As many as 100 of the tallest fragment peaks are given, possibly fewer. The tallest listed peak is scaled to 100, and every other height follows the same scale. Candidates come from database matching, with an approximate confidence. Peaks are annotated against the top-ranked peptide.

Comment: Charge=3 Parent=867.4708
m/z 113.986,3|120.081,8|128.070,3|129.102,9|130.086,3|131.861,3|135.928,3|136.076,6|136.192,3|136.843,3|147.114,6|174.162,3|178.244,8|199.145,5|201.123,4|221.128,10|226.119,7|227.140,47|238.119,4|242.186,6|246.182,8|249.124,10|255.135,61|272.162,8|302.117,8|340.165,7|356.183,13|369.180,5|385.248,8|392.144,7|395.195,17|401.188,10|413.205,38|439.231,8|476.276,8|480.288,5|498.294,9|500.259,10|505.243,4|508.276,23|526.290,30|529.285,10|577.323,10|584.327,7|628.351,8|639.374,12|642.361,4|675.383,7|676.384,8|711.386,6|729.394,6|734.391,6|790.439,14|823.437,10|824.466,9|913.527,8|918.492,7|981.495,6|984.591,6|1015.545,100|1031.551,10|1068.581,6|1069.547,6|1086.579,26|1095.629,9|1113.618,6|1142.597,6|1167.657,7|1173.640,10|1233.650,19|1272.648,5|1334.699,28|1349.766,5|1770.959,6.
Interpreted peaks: 147.114 y1+ +K, 246.182 y2+ +V, 476.276 y4+ +TE, 577.323 y5+ +T, 676.384 y6+ +V, 790.439 y7+ +N, 918.492 y8+ +Q, 1015.545 y9+ +P, 508.276 y9++, 1086.579 y10+ +A, 1233.650 y11+ +F, 1334.699 y12+ +T, 1173.640 y22++, 255.135 b2+ +[Delta:H(2)C(2)]-VE, 356.183 b3+ +T, 413.205 b4+ +G, 526.290 b5+ +I, 639.374 b6+ +I, 1068.581 b10+, 1167.657 b11+ +V, 584.327 b11++, 129.102 y1-H2O+, 130.086 y1-NH3+, 1069.547 y10-NH3+, 395.195 b4-H2O+, 1349.766 b13-H2O+, 675.383 b13-H2O++, 227.140 a2+, 498.294 a5+, 199.145 int. VV, 201.123 int. VT, 221.128 int. TF-CO, 226.119 int. PQ, 242.186 int. IK, 249.124 int. TF, 272.162 int. TGI, 302.117 int. PGM[Oxidation], 340.165 int. PQN, 385.248 int. TGII, 401.188 int. PGM[Oxidation]V, 439.231 int. PQNV, 500.259 int. PGM[Oxidation]VV, 120.081 imm. F
Assignment: [Delta:H(2)C(2)]-VETGIIKPGM[Oxidation]VVTFAPQNVTTEVK [50%]; else [Delta:H(2)C(2)]-VETGIIKP[Oxidation]GMVVTFAPQNVTTEVK [40%]
Localization is not certain.
Neutral mass: 2599.391 Da

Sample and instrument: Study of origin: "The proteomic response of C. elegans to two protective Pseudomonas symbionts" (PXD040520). The sample material stems from Caenorhabditis elegans. Recorded for this sample: material: whole body; genotype: wild type; treatment: Escherichia coli OP50 (control); time: 12 h post L4 (young adult); medium: peptone-free medium plates. Enzyme used for proteolysis: trypsin. The instrument in this experiment was Orbitrap Fusion Lumos; ions were fragmented by HCD.